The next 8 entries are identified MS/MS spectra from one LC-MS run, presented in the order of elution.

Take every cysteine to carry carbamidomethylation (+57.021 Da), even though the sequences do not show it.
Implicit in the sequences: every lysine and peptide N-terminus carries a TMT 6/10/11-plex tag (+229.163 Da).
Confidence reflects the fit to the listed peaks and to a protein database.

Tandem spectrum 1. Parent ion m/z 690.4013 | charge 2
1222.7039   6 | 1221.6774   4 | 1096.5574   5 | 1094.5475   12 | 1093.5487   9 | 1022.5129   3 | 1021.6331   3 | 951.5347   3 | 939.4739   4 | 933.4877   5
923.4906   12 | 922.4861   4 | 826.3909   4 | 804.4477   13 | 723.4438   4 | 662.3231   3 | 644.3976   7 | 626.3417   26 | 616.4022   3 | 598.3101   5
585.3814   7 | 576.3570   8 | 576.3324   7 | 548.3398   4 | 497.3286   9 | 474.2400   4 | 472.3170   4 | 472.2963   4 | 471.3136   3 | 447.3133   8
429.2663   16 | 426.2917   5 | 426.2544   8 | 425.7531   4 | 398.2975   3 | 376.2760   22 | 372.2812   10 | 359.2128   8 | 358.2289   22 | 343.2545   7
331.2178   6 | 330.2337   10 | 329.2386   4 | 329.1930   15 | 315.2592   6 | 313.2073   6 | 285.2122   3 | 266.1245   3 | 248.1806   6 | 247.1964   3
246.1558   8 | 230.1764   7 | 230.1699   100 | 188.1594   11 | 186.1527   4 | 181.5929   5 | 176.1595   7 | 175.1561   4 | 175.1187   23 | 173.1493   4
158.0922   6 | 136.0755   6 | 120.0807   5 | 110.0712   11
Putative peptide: QAFLDEAK - confident, 99%
Peak assignments: [(120.0807, "imm(F)"), (230.1699, "cleaved tag"), (330.2337, "a1"), (358.2289, "b1"), (376.2760, "y1"), (429.2663, "b2"), (447.3133, "y2"), (548.3398, "a3"), (576.3324, "b3"), (576.3570, "y3"), (804.4477, "b5"), (933.4877, "b6"), (951.5347, "y6")]

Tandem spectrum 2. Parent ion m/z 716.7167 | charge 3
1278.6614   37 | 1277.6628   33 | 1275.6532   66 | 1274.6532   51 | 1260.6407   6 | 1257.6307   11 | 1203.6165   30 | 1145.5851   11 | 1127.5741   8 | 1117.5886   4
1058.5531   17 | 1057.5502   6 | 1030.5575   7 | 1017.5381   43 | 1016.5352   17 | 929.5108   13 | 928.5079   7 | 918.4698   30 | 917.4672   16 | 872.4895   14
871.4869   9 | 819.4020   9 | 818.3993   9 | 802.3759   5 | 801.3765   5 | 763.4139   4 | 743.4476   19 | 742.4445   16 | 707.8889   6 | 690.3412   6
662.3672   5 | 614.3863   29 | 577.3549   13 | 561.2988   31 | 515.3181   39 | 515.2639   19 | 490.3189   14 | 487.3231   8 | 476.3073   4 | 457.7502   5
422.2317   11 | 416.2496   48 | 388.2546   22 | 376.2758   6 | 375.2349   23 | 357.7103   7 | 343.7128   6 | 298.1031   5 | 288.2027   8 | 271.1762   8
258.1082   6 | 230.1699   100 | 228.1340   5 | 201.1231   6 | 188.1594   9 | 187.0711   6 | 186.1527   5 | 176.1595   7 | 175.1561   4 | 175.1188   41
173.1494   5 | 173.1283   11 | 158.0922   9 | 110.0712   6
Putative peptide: VFTHEADLSGVTGDNK - fairly confident, 90%
Peak assignments: [(110.0712, "imm(H)"), (230.1699, "cleaved tag"), (357.7103, "b4^2"), (376.2758, "y1"), (422.2317, "b5^2"), (457.7502, "b6^2"), (476.3073, "b2"), (490.3189, "y2"), (515.2639, "b7^2"), (577.3549, "b3"), (662.3672, "y4"), (763.4139, "y5")]
Apparently also in the isolation window: WVVQEGESIR [z=2] - y1 175.1188, y2 288.2027, y3 375.2349, b2 515.3181, y5 561.2988, b3 614.3863, y6 690.3412, b4 742.4445, y7 818.3993, b5 871.4869, y8 917.4672, b6 928.5079, y9 1016.5352, b7 1057.5502

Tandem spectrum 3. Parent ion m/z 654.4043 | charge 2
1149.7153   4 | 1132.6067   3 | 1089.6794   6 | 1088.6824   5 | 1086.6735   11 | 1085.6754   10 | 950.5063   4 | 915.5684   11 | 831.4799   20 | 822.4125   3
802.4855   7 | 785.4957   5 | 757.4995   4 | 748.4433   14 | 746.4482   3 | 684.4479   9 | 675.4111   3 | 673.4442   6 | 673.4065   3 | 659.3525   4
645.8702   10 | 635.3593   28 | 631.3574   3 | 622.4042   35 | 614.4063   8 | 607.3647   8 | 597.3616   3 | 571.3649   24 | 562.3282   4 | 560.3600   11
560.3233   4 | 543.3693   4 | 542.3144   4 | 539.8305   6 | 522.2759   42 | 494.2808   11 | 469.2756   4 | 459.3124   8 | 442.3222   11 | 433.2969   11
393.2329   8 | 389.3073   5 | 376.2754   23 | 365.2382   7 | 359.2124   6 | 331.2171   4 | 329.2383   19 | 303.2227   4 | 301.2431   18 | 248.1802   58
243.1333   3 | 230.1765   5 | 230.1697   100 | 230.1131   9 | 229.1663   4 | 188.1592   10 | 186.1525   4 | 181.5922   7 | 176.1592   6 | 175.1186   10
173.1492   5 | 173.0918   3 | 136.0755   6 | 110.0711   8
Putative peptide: VLELTM(ox)K - confident, 98%
Peak assignments: [(230.1697, "cleaved tag"), (301.2431, "a1"), (329.2383, "b1"), (376.2754, "y1"), (442.3222, "b2"), (459.3124, "y2-CH4SO"), (543.3693, "a3"), (560.3600, "y3-CH4SO"), (571.3649, "b3"), (622.4042, "precursor-CH4SO^2"), (673.4442, "y4-CH4SO"), (684.4479, "b4"), (757.4995, "a5"), (785.4957, "b5"), (802.4855, "y5-CH4SO"), (915.5684, "y6-CH4SO")]

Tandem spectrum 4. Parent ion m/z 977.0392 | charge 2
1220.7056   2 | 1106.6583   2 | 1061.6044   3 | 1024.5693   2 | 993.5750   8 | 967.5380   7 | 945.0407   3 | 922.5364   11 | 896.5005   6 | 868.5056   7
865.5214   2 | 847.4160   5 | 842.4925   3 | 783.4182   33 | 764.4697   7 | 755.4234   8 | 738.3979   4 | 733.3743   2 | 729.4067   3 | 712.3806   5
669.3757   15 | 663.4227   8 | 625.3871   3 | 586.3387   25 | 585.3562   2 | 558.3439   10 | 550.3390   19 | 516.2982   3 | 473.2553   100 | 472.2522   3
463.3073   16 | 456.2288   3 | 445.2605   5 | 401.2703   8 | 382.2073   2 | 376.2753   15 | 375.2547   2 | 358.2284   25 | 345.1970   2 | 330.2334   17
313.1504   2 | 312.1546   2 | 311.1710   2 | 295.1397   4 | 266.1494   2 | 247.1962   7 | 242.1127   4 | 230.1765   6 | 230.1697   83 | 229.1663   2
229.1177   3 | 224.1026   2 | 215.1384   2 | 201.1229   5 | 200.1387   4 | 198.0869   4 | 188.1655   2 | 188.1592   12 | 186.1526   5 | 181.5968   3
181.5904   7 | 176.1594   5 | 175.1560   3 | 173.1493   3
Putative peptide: QDLM(ox)NIAGTTLSSK - confident, 99%
Peak assignments: [(201.1229, "int. LS"), (215.1384, "int. TL"), (229.1177, "int. DL"), (230.1697, "cleaved tag"), (330.2334, "a1"), (358.2284, "b1"), (376.2753, "y1"), (445.2605, "a2"), (456.2288, "b2-NH3"), (463.3073, "y2"), (473.2553, "b2"), (550.3390, "y3"), (558.3439, "a3"), (586.3387, "b3"), (663.4227, "y4"), (669.3757, "b4-CH4SO"), (733.3743, "b4"), (764.4697, "y5"), (783.4182, "b5-CH4SO"), (847.4160, "b5"), (865.5214, "y6"), (896.5005, "b6-CH4SO"), (922.5364, "y7"), (945.0407, "precursor-CH4SO^2"), (967.5380, "b7-CH4SO"), (993.5750, "y8"), (1106.6583, "y9"), (1220.7056, "y10")]

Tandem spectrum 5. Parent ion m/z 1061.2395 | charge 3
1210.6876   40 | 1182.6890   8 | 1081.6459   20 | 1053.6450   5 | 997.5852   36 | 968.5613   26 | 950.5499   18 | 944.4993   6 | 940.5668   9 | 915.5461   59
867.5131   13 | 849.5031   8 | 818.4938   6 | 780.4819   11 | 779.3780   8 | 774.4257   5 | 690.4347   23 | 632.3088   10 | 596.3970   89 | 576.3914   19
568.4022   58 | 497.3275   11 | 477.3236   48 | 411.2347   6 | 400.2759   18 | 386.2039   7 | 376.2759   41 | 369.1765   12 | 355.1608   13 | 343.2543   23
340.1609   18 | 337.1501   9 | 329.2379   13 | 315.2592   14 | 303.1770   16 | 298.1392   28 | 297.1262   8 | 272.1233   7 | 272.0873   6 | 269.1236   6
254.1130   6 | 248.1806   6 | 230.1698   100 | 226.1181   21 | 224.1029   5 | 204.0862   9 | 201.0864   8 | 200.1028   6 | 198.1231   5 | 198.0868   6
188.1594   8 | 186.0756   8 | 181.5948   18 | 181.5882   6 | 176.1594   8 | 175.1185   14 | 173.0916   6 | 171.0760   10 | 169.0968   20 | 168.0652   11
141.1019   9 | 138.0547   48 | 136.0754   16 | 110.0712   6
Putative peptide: LGPVPSSTIEPAEAQSASSDLPQNVTK - confident, 99%
Peak assignments: [(141.1019, "int. PA-CO"), (169.0968, "int. PA"), (173.0916, "int. AE-CO"), (198.1231, "int. PQ-CO"), (200.1028, "int. AQ"), (201.0864, "int. AE"), (226.1181, "int. PQ"), (230.1698, "cleaved tag"), (254.1130, "int. PSS-H2O"), (272.1233, "int. PSS"), (298.1392, "int. EPA"), (315.2592, "a1"), (340.1609, "int. PQN"), (343.2543, "b1"), (369.1765, "int. PAEA"), (376.2759, "y1"), (400.2759, "b2"), (477.3236, "y2"), (497.3275, "b3"), (568.4022, "a4"), (576.3914, "y3"), (596.3970, "b4"), (690.4347, "y4"), (780.4819, "b6"), (818.4938, "y5"), (849.5031, "b7-H2O"), (867.5131, "b7"), (915.5461, "y6"), (940.5668, "a8"), (950.5499, "b8-H2O"), (968.5613, "b8"), (1053.6450, "a9"), (1081.6459, "b9"), (1182.6890, "a10"), (1210.6876, "b10")]

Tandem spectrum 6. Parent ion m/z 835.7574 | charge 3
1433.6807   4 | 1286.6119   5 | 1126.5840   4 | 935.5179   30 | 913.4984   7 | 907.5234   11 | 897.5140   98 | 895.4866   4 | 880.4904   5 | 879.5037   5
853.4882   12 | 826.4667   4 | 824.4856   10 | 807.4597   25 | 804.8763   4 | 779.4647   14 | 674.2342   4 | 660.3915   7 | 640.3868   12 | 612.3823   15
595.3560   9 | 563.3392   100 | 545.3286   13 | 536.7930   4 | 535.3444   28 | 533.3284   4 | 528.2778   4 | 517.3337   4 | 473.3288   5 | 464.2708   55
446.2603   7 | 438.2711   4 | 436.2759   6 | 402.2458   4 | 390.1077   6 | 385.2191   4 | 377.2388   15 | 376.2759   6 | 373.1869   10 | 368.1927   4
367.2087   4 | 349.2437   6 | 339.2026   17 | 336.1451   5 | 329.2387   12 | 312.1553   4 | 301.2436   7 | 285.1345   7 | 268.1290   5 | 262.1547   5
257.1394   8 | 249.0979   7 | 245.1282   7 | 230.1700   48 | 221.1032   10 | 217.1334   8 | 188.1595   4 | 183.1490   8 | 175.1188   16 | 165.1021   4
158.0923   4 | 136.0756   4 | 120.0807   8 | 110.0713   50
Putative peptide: FSVPFQHFCGGDPSTPIQVR - confident, 99%
Peak assignments: [(110.0713, "imm(H)"), (120.0807, "imm(F)"), (158.0923, "y1-NH3"), (175.1188, "y1"), (217.1334, "int. PF-CO"), (230.1700, "cleaved tag"), (245.1282, "int. PF"), (257.1394, "int. HF-CO"), (285.1345, "int. HF"), (339.2026, "int. PIQ"), (349.2437, "a1"), (373.1869, "int. PFQ"), (377.2388, "b1"), (385.2191, "y3-NH3"), (390.1077, "int. CGGD"), (402.2458, "y3"), (436.2759, "a2"), (438.2711, "int. PIQV"), (446.2603, "b2-H2O"), (464.2708, "b2"), (528.2778, "b7-NH3^2"), (535.3444, "a3"), (536.7930, "b7^2"), (545.3286, "b3-H2O"), (563.3392, "b3"), (595.3560, "y5-NH3"), (612.3823, "y5"), (660.3915, "b4"), (779.4647, "a5"), (804.8763, "b12^2"), (807.4597, "b5"), (879.5037, "y8-H2O"), (880.4904, "y8-NH3"), (897.5140, "y8"), (907.5234, "a6"), (935.5179, "b6"), (1126.5840, "y11"), (1286.6119, "y12"), (1433.6807, "y13")]

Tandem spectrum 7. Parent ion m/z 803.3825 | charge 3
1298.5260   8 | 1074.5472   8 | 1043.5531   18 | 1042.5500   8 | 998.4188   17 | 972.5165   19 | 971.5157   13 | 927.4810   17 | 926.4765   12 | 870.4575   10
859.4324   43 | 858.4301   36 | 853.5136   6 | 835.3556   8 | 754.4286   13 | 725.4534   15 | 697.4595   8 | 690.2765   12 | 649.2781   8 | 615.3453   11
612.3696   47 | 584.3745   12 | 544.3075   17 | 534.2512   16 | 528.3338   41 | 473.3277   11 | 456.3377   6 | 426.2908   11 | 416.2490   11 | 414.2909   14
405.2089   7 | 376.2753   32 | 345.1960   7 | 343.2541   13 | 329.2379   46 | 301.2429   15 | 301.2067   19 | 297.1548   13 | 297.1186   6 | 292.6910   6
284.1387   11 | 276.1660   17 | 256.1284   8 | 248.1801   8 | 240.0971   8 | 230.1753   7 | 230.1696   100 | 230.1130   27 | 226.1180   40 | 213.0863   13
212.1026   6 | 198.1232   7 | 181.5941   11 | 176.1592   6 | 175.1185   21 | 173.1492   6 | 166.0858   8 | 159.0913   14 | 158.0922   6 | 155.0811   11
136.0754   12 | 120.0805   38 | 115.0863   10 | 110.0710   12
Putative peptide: VPWIQQEGQDYWDEETR - confident, 99%
Peak assignments: [(136.0754, "imm(Y)"), (158.0922, "y1-NH3"), (159.0913, "imm(W)"), (175.1185, "y1"), (230.1696, "cleaved tag"), (276.1660, "y2"), (301.2429, "a1"), (329.2379, "b1"), (405.2089, "y3"), (426.2908, "b2"), (534.2512, "y4"), (584.3745, "a3"), (612.3696, "b3"), (649.2781, "y5"), (697.4595, "a4"), (725.4534, "b4"), (835.3556, "y6"), (853.5136, "b5"), (998.4188, "y7"), (1298.5260, "y10")]

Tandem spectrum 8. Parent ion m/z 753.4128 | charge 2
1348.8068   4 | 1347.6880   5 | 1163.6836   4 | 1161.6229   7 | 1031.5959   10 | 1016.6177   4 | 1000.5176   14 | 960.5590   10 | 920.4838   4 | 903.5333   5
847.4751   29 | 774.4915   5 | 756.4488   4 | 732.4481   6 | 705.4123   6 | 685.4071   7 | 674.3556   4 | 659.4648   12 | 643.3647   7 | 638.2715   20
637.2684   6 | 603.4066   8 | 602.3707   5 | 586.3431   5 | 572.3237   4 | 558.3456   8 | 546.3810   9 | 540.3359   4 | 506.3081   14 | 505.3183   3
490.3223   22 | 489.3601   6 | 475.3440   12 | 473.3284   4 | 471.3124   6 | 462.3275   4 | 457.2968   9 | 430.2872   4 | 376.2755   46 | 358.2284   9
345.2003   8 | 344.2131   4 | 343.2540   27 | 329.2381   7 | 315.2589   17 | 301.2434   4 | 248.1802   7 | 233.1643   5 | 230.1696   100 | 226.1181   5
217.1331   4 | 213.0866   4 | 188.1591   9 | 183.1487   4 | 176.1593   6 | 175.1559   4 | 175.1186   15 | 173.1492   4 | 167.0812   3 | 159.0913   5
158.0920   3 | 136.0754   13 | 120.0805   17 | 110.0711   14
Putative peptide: DLQGLEDFIAR - confident, 99%
Peak assignments: [(120.0805, "imm(F)"), (158.0920, "y1-NH3"), (175.1186, "y1"), (230.1696, "cleaved tag"), (345.2003, "b1"), (430.2872, "a2"), (506.3081, "y4"), (558.3456, "a3"), (586.3431, "b3"), (643.3647, "b4"), (756.4488, "b5"), (920.4838, "y8"), (1000.5176, "b7"), (1161.6229, "y10")]

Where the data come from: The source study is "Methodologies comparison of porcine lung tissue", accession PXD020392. In terms of species, the sample is from Sus scrofa domesticus. Experimental condition: material: lung tissue; tmt mix: control and hydrogen sulfide inhalation lung samples; fraction: fraction 4. The digesting enzyme was trypsin. The spectra come from Orbitrap Fusion Lumos, and fragmentation was by HCD.